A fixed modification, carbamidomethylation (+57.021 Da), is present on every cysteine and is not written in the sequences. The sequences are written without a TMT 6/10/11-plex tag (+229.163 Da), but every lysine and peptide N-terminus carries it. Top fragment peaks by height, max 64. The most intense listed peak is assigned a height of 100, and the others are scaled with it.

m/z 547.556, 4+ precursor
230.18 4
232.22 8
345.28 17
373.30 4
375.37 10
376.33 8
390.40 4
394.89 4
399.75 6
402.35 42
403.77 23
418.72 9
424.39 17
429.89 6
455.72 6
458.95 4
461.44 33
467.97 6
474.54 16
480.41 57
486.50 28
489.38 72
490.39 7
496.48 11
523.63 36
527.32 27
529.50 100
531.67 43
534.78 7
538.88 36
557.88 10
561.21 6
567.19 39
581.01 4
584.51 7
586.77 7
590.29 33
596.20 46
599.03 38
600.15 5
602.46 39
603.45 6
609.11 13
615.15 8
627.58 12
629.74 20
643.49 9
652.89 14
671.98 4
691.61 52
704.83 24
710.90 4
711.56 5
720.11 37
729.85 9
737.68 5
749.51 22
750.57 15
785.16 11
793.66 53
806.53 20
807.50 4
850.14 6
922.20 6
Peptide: IHQHILPQGQGM(+15.99)LSGIGR - 0.99
Chemical formula: C92[13C]4H160N29[15N]O26S
Monoisotopic mass: 2186.1945 Da
Explained intensity: 69%
Bond coverage: 13 of 17
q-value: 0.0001
Species: Homo sapiens
Stretches of unproven order: I1-H2, Q3-H4, P7-Q8, G17-R18
Fragment matches:
- y2, 232.22
- y3, 345.28
- b4^2+, 373.30
- y7^2+, 375.37
- y4, 402.35
- y8^2+, 403.77
- b9^3+, 418.72
- b5^2+, 429.89
- b10^3+, 461.44
- y9^2+, 467.97
- b2, 480.41
- b6^2+, 486.50
- y5, 489.38
- y5 M+1, 490.39
- y10^2+, 496.48
- b12^3+, 529.50
- b13^3+, 567.19
- y6-H2O, 584.51
- b14^3+, 596.20
- b8^2+, 599.03
- y6, 602.46
- y6 M+1, 603.45
- y12^2+, 609.11
- b15^3+, 615.15
- b9^2+, 627.58
- b16^3+, 652.89
- b10^2+, 691.61
- b11^2+, 720.11
- y7, 749.51
- b12^2+, 793.66
- y8, 806.53
- y8 M+1, 807.50
- b13^2+, 850.14
- b15^2+, 922.20

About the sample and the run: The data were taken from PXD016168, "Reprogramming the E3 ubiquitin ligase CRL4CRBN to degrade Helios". Organism: Homo sapiens. Experimental condition: run type: fraction series; strain: Jurkat; material: cells; health: T-cell acute lymphoblastic leukemia cell line; time: 4 hours; tmt channels: vehicle (DMSO) x3, ALV1 1 µM, ALV2 1 µM; fraction: 21. The protein sample was treated with trypsin for digestion. Fragmentation was carried out by CID, with Orbitrap Fusion Lumos as the instrument. Fragments were measured at unit resolution, so match them within 0.5 m/z.